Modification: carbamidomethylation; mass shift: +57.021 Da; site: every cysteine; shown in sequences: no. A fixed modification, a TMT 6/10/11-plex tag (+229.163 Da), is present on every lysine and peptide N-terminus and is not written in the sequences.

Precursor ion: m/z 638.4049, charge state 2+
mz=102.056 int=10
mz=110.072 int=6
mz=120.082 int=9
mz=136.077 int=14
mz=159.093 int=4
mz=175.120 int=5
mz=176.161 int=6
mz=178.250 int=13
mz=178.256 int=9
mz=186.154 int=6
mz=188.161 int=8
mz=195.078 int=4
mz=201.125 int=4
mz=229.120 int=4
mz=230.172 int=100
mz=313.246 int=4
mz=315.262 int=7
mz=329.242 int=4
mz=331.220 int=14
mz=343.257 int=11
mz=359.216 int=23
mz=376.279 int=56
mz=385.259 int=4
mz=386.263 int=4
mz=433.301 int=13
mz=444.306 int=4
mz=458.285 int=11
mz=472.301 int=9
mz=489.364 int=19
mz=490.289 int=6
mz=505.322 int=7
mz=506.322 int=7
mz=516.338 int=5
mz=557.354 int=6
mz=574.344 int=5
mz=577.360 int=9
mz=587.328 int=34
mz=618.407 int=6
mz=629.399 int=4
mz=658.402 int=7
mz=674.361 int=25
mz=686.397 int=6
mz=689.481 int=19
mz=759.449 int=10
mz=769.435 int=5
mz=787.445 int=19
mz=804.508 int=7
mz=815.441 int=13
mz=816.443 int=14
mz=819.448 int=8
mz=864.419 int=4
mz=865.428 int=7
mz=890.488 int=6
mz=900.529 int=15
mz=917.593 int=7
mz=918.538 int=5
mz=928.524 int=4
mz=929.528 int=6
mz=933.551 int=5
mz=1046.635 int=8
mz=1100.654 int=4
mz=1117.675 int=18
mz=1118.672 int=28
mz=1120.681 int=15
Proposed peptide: ELDSIIK
ID confidence: 99%
Mods: only the fixed ones | Error: +7.9 ppm | Share of listed intensity explained: 52% | Organism: Desulfitobacterium hafniense
Peak identities:
376.279: y1
489.364: y2
689.481: y4
804.508: y5
917.593: y6
359.216: b1
472.301: b2
587.328: b3
674.361: b4
787.445: b5
900.529: b6
769.435: b5-18
331.220: a1
444.306: a2
759.449: a5
629.399: p-18(2+)
102.056: imm(E)
230.172: whole tag

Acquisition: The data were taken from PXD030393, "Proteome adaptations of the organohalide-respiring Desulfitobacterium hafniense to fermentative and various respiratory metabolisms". The sample was obtained from Desulfitobacterium hafniense DCB-2. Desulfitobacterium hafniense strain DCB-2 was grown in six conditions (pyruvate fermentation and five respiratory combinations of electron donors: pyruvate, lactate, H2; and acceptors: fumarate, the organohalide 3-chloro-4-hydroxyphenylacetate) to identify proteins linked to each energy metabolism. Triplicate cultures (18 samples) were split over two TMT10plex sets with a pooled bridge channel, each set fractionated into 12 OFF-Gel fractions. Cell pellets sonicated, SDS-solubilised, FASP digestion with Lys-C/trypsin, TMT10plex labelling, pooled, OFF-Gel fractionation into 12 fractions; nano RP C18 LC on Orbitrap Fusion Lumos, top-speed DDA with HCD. The sample: strain: DCB-2; material: cells; extract: OFF-Gel peptide fraction; fraction: 01. Cleavage enzyme: trypsin. Fragmentation by HCD; spectra measured on Orbitrap Fusion Lumos.